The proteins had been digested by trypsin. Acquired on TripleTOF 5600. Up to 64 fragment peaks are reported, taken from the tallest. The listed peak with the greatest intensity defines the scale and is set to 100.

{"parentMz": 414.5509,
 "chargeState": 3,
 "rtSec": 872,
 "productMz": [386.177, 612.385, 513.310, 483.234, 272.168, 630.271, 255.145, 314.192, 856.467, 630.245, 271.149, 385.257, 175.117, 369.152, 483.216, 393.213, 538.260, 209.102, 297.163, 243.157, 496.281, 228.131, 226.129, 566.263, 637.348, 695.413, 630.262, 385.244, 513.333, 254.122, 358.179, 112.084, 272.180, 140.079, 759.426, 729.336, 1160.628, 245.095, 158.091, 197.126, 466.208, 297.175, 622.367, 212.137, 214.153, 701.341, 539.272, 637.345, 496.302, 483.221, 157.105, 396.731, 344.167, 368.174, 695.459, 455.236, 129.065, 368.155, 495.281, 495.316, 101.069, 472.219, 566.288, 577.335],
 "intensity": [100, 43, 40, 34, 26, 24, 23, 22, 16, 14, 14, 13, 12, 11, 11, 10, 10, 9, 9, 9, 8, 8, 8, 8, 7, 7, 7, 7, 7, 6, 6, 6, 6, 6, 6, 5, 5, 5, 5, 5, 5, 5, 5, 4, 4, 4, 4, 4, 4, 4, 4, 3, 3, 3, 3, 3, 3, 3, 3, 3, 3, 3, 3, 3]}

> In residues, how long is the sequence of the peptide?
10 residues.

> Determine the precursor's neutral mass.
Take the m/z, subtract 1.00728, multiply what remains by 3, and you get 1240.631 Da.

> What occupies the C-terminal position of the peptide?
It is arginine (R).

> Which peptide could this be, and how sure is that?
1) RNDPM(ox)VQIPR [99%]

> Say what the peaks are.
175.12	y(1)
272.17	y(2)
385.26	y(3)
513.31	y(4)
612.39	y(5)
759.43	y(6)
856.47	y(7)
271.15	b(2)
386.18	b(3)
483.23	b(4)
630.27	b(5)
729.34	b(6)
158.09	y(1)-NH3
255.15	y(2)-NH3
496.28	y(4)-NH3
254.12	b(2)-NH3
368.17	b(3)-H2O
369.15	b(3)-NH3
466.21	b(4)-NH3
243.16	a(2)
358.18	a(3)
455.24	a(4)
701.34	a(6)
245.10	internal PM(ox)
472.22	internal PM(ox)VQ